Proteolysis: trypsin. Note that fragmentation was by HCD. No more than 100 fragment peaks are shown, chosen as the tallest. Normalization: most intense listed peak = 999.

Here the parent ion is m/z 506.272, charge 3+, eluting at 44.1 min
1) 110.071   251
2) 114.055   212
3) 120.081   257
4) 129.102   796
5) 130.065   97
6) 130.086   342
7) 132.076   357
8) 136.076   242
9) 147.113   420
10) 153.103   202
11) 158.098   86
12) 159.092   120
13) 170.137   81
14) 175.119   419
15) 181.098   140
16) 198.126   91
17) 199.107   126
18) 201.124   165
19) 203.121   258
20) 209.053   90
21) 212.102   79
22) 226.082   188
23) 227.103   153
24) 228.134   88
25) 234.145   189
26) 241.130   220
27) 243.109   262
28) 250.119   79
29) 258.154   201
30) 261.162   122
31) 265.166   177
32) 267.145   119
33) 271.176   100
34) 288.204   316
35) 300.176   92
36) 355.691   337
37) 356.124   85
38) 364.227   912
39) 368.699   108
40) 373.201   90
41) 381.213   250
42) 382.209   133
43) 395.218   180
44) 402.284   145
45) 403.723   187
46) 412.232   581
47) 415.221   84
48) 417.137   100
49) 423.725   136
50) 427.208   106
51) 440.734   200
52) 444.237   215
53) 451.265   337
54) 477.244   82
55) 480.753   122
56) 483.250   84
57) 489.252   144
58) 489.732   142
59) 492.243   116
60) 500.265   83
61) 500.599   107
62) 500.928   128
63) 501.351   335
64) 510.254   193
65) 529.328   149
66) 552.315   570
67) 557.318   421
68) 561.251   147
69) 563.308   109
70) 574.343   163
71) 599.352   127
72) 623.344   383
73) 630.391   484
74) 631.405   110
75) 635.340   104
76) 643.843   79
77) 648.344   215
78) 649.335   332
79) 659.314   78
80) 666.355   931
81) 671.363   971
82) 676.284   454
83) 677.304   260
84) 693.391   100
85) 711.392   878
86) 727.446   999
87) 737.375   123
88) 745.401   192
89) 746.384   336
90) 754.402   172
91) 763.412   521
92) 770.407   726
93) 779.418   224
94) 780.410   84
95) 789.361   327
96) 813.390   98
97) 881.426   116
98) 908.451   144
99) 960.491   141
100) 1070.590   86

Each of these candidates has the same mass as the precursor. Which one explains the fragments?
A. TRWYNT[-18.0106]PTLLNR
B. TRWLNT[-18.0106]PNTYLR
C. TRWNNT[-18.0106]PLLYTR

(B)
Count the b and y ions that match: 3 for A, 16 for B and 5 for C.

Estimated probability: 0.90
Interpreted peaks: imm(Y) (136.076) | imm(W) (159.092) | y1+ (175.119) | b2-NH3+ (241.130) | b2+ (258.154) | y2-NH3+ (271.176) | y2+ (288.204) | b6-H2O++ (368.699) | y6-H2O++ (373.201) | y6++ (382.209) | y7++ (423.725) | b3-NH3+ (427.208) | b3+ (444.237) | y3+ (451.265) | y8++ (480.753) | b8++ (483.250) | int. NTYL (492.243) | parent-H2O+++ (500.265) | parent-NH3+++ (500.599) | a4+ (529.328) | y4+ (552.315) | b4+ (557.318) | y5-H2O+ (648.344) | y5-NH3+ (649.335) | y5+ (666.355) | b5+ (671.363) | b6-NH3+ (737.375) | y6-H2O+ (745.401) | y6-NH3+ (746.384) | b6+ (754.402) | y6+ (763.412) | y8+ (960.491)